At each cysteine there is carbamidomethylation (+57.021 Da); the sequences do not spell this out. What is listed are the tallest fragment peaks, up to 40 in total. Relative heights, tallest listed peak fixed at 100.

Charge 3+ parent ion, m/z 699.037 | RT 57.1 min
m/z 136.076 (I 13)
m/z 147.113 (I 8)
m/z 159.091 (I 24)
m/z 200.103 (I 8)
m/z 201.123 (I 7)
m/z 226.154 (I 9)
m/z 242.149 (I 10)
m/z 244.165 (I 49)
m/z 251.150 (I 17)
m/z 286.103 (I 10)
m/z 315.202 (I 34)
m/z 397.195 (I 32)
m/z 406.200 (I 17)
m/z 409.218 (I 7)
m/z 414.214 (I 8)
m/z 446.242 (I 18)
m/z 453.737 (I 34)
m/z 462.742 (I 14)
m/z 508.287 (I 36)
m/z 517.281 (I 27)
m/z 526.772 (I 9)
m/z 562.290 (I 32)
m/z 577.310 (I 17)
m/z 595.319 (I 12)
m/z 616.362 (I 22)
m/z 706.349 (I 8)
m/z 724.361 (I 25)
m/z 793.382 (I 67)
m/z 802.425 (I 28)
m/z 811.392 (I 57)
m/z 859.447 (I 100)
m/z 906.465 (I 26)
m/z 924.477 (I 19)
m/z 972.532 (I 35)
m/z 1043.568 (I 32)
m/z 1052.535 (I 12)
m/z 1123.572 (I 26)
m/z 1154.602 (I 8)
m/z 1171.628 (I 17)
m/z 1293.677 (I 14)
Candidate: HLSAVSESIQALGWVAMAPK (prob. 99%)
Modified residues: none | Formula: C94H151N25O27S | From protein: Adenylyl cyclase-associated protein 1 (CAP1, Q01518) | Position in protein: 130-149 | Protein's organism: Homo sapiens
Interpreted peaks:
mz,ion
147.113,y1
159.091,immonium W
200.103,internal QA
201.123,internal LS
226.154,y2-18
242.149,internal IQ
244.165,y2
251.150,b2
315.202,y3
397.195,b8-18^2
406.200,b8^2
409.218,b4
414.214,internal GWVA
446.242,y4
453.737,b9-18^2
462.742,b9^2
508.287,b5
517.281,y5
526.772,b10^2
562.290,b11^2
577.310,b6-18
595.319,b6
706.349,b7-18
724.361,b7
793.382,b8-18
802.425,y7
811.392,b8
859.447,y8
906.465,b9-18
924.477,b9
972.532,y9
1043.568,y10
1052.535,b10
1123.572,b11
1154.602,y11-17
1171.628,y11
1293.677,b13

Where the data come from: The origin of the sample is Homo sapiens. The fragmentation method was HCD.